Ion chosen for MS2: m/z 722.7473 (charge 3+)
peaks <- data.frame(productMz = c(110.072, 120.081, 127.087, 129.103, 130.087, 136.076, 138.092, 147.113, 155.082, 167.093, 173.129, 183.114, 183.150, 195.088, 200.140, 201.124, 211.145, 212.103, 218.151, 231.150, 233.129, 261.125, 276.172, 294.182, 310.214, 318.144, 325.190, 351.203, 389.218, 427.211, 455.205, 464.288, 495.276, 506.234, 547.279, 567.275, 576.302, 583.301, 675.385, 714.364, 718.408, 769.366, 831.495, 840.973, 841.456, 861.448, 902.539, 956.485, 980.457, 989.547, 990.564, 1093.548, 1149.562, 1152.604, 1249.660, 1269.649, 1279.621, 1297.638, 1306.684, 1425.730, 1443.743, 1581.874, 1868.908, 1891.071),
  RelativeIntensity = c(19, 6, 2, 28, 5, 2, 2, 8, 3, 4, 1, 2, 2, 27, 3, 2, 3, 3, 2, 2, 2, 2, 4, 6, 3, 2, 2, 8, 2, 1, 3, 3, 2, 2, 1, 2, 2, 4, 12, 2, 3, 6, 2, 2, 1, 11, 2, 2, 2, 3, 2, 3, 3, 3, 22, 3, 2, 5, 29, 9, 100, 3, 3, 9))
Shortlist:
1) KFPLVLGGDHSIAIGTLAGTAK, high, 90%
Chemical formula: C99H164N26O28
Calculated monoisotopic mass: 2165.2208 Da
Precursor error: -0.4 ppm
Share of listed intensity explained: 23%
Organism: Bacillus subtilis
Matched peaks:
110.072: immonium H
120.081: immonium F
129.103: y1-H2O
130.087: y1-NH3
147.113: y1
200.140: y2-H2O
201.124: y2-NH3
218.151: y2
276.172: b2
718.408: y8
831.495: y9
840.973: y18^2+
902.539: y10
1581.874: y17
1891.071: y20

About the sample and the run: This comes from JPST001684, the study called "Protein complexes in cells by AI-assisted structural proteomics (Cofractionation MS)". Sampled organism(s): Bacillus subtilis subsp. subtilis str. 168. Sample details: strain: 168. Enzyme: trypsin. The experiment used Q Exactive as its mass spectrometer.